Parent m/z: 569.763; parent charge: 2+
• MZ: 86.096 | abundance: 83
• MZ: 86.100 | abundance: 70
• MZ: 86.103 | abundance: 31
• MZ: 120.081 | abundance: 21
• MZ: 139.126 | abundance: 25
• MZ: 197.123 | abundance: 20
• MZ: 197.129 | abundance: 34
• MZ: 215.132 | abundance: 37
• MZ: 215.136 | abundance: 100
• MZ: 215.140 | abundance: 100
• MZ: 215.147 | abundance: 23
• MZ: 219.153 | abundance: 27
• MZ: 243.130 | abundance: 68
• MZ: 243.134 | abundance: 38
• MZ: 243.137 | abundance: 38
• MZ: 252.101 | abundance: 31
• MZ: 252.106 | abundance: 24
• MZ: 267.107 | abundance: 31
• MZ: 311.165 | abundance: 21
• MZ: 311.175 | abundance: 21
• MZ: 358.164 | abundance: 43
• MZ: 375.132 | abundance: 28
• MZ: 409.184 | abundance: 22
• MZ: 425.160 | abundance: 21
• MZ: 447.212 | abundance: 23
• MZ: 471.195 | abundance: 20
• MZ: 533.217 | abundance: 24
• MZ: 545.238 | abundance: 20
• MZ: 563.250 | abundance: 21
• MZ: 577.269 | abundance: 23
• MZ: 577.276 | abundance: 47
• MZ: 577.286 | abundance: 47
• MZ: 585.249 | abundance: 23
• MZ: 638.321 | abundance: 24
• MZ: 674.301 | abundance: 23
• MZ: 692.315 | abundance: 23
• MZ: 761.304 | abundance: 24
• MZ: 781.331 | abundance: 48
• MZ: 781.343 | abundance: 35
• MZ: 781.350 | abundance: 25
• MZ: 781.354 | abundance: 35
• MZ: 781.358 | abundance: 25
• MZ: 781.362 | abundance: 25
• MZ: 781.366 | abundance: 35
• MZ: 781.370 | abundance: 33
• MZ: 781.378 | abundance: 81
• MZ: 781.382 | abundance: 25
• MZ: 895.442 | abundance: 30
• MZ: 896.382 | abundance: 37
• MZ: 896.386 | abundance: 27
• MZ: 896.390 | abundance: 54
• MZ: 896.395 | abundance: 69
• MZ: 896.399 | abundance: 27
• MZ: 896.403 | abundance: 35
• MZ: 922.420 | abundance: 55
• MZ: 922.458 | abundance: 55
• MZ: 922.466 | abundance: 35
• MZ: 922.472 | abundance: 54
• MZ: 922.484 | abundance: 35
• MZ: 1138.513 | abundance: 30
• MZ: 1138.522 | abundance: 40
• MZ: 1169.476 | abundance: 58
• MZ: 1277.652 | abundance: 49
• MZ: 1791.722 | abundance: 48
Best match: LEDPVNHEW
Confidence in the match: 95%
Modifications: none
Elemental formula: C51H71N13O17
Explained intensity: 17%
Backbone bonds with an ion: 4 of 8
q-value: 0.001
Source protein: 1-phosphatidylinositol 4,5-bisphosphate phosphodiesterase gamma-1 (PLCG1, P19174)
Location: 497-505
Species: Homo sapiens
Residues the ladder does not order: L1-E2, P4-V5, H7-W9
Fragment assignments: imm. L/I 86.096, a2 215.140, b2 243.134, b3 358.164, y3 471.195, y4 585.249, y6 781.362, y7 896.390, precursor 1138.513

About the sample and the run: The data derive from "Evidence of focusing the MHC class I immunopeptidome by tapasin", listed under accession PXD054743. Derived from Homo sapiens. Sample conditions: strain: LCL 721.220; material: B-lymphoblast cell line; genotype: HLA-B*44:02 with tapasin; extract: MHC class I immunoaffinity purified peptides, acid eluted; fraction: 6. Proteolytic digestion was not part of the sample preparation. MS used: TripleTOF 5600.